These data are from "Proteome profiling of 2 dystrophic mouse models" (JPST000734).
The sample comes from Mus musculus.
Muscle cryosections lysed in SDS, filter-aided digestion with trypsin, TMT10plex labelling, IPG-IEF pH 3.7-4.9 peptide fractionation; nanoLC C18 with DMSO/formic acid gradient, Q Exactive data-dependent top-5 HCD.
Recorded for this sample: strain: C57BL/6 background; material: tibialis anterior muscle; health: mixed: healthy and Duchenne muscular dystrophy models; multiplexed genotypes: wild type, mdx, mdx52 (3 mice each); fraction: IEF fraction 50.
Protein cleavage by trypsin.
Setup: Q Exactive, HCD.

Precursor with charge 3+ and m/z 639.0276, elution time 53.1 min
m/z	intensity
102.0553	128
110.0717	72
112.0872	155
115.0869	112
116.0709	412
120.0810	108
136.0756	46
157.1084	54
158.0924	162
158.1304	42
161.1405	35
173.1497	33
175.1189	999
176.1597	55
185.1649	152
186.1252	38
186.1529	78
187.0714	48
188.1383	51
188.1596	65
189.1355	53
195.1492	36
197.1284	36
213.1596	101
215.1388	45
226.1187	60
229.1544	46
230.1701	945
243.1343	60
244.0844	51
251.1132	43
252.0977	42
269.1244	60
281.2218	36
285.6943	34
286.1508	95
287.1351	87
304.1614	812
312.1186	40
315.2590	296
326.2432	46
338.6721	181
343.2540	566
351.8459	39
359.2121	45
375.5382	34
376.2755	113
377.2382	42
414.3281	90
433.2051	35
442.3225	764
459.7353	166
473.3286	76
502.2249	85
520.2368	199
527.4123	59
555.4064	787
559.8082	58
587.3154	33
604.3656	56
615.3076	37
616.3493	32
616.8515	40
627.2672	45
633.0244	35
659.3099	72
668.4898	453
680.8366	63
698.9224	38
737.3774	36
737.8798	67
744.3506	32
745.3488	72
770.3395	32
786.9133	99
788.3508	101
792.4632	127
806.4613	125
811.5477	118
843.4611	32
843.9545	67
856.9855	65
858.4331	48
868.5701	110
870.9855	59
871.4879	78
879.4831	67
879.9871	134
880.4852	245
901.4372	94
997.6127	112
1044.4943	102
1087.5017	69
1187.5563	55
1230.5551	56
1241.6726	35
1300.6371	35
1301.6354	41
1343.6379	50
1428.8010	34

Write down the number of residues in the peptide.
Length: 14 residues.

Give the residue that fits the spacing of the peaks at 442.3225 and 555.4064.
Peak-to-peak difference 113.0839; matches leucine or isoleucine (L/I), residue mass 113.0841.

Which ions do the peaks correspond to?
y(1) (175.1189), cleaved tag (230.1701), y(2) (304.1614), b(3) (555.4064), b(2) (442.3225), b(1) (343.2540), b(4) (668.4898), a(1) (315.2590), y(4) (520.2368), y(5)^2 (338.6721), y(7)^2 (459.7353), y(1)-17 (158.0924), imm(R-17) (112.0872), VI-28 internal (185.1649), imm(E) (102.0553), b(12)^2 (806.4613), b(5) (811.5477), b(7) (997.6127), b(6) (868.5701), VI internal (213.1596), y(6)-17 (788.3508), y(13)^2 (786.9133), y(2)-18 (286.1508), y(7)-17 (901.4372), a(2) (414.3281), y(2)-17 (287.1351), y(4)-18 (502.2249), b(13)^2 isotope (871.4879), y(5)-17 (659.3099), y(9)-17 (1087.5017), y(11)^2 (680.8366), EL internal (243.1343), b(13)^2 (870.9855), a(3) (527.4123), y(10)-17 (1230.5551), y(1)-18 (157.1084), y(11)-17 (1343.6379), GE internal (187.0714), VIL internal (326.2432), EL-28 internal (215.1388), y(12)^2 (737.3774), prec-18^3 (633.0244), y(3) (433.2051)

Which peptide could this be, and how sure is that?
(+229.16)-LVILE(+14.02)GELERSEER
Assignment confidence: fairly confident, 90%

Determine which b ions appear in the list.
b1, b2, b3, b4, b5, b6, b7, b12 and b13.

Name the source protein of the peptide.
Tropomyosin beta chain (Tpm2, P58774), residues 169 to 182.